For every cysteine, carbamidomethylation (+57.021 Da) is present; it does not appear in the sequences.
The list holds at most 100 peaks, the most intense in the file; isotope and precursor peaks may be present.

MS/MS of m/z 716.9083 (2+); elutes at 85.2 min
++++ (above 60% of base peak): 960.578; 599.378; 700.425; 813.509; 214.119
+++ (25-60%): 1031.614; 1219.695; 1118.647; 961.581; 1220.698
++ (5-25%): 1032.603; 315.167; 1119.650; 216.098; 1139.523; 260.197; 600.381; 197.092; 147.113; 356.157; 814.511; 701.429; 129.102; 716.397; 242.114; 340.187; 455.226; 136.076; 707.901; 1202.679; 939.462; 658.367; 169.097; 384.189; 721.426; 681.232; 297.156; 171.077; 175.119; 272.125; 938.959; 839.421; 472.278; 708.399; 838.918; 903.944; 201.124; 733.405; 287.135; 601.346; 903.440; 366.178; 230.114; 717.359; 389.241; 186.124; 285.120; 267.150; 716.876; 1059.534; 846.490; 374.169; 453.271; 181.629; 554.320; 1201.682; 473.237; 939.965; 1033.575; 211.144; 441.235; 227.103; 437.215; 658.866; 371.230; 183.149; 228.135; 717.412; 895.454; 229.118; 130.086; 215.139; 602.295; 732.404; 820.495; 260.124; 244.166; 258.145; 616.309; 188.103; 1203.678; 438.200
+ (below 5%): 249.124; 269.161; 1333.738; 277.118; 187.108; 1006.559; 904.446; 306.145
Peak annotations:
y1 +K 147.113
y2 +L 260.197
y3 +E 389.241
y5 +PL 599.378
y6 +T 700.425
y7 +L 813.509
y8 +F 960.578
y9 +A 1031.614
y10 +S 1118.647
y11 +T 1219.695
y12 +N 1333.738
b2 +VN 214.119
b3 +T 315.167
b5 +SA 473.237
y1-H2O 129.102
y1-NH3 130.086
y3-H2O 371.230
y8-NH3++ 472.278
y11-H2O 1201.682
y11-NH3 1202.679
y11-H2O++ 601.346
y12-H2O++ 658.367
b2-NH3 197.092
b3-H2O 297.156
b4-H2O 384.189
b5-H2O 455.226
b6-H2O 602.295
a2 186.124
precursor-H2O++ 707.901
internal-PL-CO 183.149
internal-NT-CO 188.103
internal-PL 211.144
internal-LT 215.139
internal-NT 216.098
internal-TSA-H2O 242.114
internal-TSA 260.124
internal-SAF 306.145
internal-PLE 340.187
internal-NTSA 374.169
internal-TPLE 441.235
internal-PLEL 453.271
y5 isotope 600.381
y12-H2O++ isotope 658.866
y6 isotope 701.429
precursor-H2O++ isotope 708.399
y7 isotope 814.511
y8 isotope 961.581
y10 isotope 1119.650
y11-NH3 isotope 1203.678
y11 isotope 1220.698
Top candidate: VNTSAFLTPLELK, 99%
Modified residues: none | Calculated monoisotopic mass: 1431.7973 Da | Precursor error: +3.3 ppm | Residues whose order the peaks leave open: P9-L10

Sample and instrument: The sample was sourced from Cricetulus griseus. Recorded for this sample: strain: CHO-K1GS (non-antibody producing); material: cell pellet; medium: CD FortiCHO with 4 mM L-glutamine; treatment: cycloheximide before harvest; dose: 100 µg/ml for 5 min; time: 96 h (exponential phase). Enzymatic digestion was performed using trypsin. Acquisition: HCD on Orbitrap Eclipse.